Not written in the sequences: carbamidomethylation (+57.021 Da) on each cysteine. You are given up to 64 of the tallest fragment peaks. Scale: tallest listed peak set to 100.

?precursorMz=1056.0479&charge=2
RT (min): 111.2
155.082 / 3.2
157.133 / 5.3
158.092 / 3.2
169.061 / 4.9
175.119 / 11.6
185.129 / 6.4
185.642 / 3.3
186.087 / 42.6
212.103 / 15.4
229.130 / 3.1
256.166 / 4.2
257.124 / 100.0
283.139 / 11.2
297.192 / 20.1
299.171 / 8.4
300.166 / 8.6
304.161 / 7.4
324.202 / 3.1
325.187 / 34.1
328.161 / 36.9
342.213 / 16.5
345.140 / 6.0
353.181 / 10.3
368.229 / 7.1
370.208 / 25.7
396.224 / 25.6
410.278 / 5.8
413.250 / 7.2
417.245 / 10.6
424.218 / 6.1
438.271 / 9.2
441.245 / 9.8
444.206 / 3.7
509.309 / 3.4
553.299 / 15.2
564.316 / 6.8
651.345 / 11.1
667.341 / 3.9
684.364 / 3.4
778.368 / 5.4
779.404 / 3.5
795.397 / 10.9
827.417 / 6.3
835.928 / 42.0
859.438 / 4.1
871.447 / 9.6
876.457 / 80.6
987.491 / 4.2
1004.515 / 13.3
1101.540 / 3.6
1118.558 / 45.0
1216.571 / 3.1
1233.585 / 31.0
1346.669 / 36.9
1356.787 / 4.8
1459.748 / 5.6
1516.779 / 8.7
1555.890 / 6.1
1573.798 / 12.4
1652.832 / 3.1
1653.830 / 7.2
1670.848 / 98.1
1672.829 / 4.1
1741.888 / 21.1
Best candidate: ANAIAPGGILDNQPQSFLER 0.99
Modifications: none
Monoisotopic mass: 2110.0807 Da
Precursor error: +0.3 ppm
Explained intensity: 83%
Bond coverage: 18 of 19
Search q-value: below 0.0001
Measured neutral mass: 2110.081 Da
Order not shown by the fragments: A1-N2
Labelled peaks: 257.124 is b3, 1670.848 is y15, 876.457 is y7, 1118.558 is y9, 186.087 is b2, 835.928 is y15^2, 1346.669 is y11, 325.187 is internal-PGGI, 1233.585 is y10, 370.208 is b4, 1741.888 is y16, 342.213 is a4, 212.103 is internal-PGG, 553.299 is internal-PGGILD, 1004.515 is y8, 1573.798 is y14, 175.119 is y1, 283.139 is internal-APGG, 651.345 is y5, 417.245 is y3, 353.181 is b4-NH3, 441.245 is b5, 871.447 is y16^2, 438.271 is internal-PGGIL, 1516.779 is y13, 299.171 is internal-NAI, 304.161 is y2, 413.250 is a5, 1653.830 is y15-NH3, 564.316 is y4, 185.129 is internal-AI, 827.417 is y15-NH3^2, 424.218 is b5-NH3, 1459.748 is y12, 157.133 is internal-AI-CO, 169.061 is b2-NH3, 987.491 is y8-NH3, 256.166 is internal-AIA, 859.438 is y7-NH3, 1101.540 is y9-NH3, 779.404 is y6, 155.082 is internal-PG, 158.092 is a2, 1652.832 is y15-H2O, 229.130 is a3

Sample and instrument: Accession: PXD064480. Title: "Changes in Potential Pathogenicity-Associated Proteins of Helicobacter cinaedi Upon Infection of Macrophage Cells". Taxonomy: Helicobacter cinaedi CCUG 18818 = ATCC BAA-847. Proteolysis was carried out with trypsin. Recorded on Q Exactive HF.